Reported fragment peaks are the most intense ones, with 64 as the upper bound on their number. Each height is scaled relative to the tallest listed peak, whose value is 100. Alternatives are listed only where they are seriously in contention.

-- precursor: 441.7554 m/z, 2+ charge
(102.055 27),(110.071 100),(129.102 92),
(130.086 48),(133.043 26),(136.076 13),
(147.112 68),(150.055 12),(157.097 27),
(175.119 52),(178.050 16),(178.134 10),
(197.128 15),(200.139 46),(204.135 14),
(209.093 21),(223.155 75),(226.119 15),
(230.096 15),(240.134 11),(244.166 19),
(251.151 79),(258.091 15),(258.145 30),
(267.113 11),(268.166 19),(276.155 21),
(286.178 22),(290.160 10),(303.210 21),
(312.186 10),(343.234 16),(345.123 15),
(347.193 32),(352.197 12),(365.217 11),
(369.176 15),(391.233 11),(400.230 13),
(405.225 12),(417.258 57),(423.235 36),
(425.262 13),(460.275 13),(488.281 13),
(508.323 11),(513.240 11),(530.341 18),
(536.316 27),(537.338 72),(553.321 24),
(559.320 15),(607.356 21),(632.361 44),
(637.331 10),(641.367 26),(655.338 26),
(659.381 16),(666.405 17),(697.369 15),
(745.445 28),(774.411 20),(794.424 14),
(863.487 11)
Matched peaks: 102.055 -> imm. E | 110.071 -> imm. H | 129.102 -> y1-18 | 130.086 -> y1-17 | 147.112 -> y1 | 223.155 -> a2 | 251.151 -> b2 | 258.145 -> y2-18 | 268.166 -> int LTA-18 | 276.155 -> y2 | 286.178 -> int LTA | 347.193 -> y3 | 352.197 -> b3 | 405.225 -> b4-18 | 423.235 -> b4 | 460.275 -> y4 | 508.323 -> a5 | 536.316 -> b5 | 607.356 -> b6 | 632.361 -> y6 | 745.445 -> y7
Potential peptides:
1. HLTAIAEK | confident, 99%
Modified residues: none
Matched intensity: 49%
Backbone bonds with an ion: 7 of 7
From protein: Proteasome subunit alpha type (g.14627, A0A1B6H343)
Position in protein: 238-245
Order not fixed by the main ion series: none

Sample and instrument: Recorded for this sample: organism: Cuerna striata; material: spermatostyles (pooled from several males); extract: SDS-PAGE gel slice, in-gel tryptic digest; fraction: gel slice 4. The protease here was trypsin. Acquired on Orbitrap Fusion Lumos.